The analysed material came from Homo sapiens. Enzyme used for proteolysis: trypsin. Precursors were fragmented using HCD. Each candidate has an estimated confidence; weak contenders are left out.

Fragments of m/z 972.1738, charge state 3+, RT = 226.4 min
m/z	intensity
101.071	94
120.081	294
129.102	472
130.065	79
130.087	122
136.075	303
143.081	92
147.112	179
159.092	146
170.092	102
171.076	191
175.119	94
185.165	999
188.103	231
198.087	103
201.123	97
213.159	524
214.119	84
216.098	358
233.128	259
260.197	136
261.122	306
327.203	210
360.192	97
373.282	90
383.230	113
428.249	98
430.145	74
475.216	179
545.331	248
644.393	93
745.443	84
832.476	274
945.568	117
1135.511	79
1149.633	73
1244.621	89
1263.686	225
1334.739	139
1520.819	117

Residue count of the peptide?
The peptide has 27 residues.

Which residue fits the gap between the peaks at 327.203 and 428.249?
Difference 101.046, in line with threonine (T) (residue mass 101.048).

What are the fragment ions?
147.112	y_1
260.197	y_2
373.282	y_3
545.331	y_5
644.393	y_6
745.443	y_7
832.476	y_8
945.568	y_9
1149.633	y_11
1263.686	y_13
1334.739	y_14
1520.819	y_15
213.159	b_2
327.203	b_3
428.249	b_4
129.102	y_1-H2O
130.087	y_1-NH3
185.165	a_2
188.103	int. NT-CO
198.087	int. NT-H2O
201.123	int. LS
214.119	int. VN
216.098	int. NT
233.128	int. PY-CO
261.122	int. PY
360.192	int. PYV
475.216	int. PYVD
120.081	immonium F
136.075	immonium Y
159.092	immonium W

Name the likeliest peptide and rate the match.
#1 LVNTPYVDNSYKWAGGGFLSTVGDLLK - 99%

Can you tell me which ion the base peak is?
The ion at m/z 185.165 is a_2, corresponding to the first 2 residues (LV), charge 1+, minus CO.

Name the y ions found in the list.
y1, y2, y3, y5, y6, y7, y8, y9, y11, y13, y14 and y15.

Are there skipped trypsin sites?
n = 1; after K12.

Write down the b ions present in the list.
b2, b3 and b4.